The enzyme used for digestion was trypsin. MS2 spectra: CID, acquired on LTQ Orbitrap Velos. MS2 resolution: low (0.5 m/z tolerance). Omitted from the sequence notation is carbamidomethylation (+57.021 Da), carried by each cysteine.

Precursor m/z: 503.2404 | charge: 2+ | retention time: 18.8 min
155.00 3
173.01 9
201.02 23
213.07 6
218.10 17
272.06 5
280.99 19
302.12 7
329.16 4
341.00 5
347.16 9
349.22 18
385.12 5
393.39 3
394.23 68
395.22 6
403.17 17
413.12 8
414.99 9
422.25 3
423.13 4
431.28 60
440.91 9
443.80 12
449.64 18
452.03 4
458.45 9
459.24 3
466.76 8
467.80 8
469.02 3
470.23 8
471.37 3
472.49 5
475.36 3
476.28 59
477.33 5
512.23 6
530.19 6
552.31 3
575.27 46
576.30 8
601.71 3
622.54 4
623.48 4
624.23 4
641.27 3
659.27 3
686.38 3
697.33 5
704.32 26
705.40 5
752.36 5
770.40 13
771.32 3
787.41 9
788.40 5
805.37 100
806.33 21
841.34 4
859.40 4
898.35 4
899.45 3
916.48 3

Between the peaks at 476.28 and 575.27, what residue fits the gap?
Gap of 98.99 observed, consistent with residue mass 99.07 for valine (V).

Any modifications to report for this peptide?
Nope.

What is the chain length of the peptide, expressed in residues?
9 amino acid residues.

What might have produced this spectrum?
AETEVEEAK
How sure: confident
Next best: n/a

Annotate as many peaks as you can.
y_2 (218.10); y_3 (347.16); y_4 (476.28); y_5 (575.27); y_6 (704.32); y_7 (805.37); y_8²⁺ (467.80); b_2 (201.02); b_3 (302.12); b_4 (431.28); b_5 (530.19); b_6 (659.27); b_8 (859.40); y_3-H2O (329.16); y_6-H2O (686.38); y_7-H2O (787.41); y_7-H2O²⁺ (394.23); y_8-H2O (916.48); b_4-H2O (413.12); b_5-H2O (512.23); b_6-H2O (641.27); b_7-H2O (770.40); b_8-H2O (841.34); a_2 (173.01); y_7²⁺ or a_4 (403.17); y_4 isotope (477.33); y_5 isotope (576.30); y_6 isotope (705.40); b_7-H2O isotope (771.32); y_7 isotope (806.33)

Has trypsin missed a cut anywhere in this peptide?
None were missed.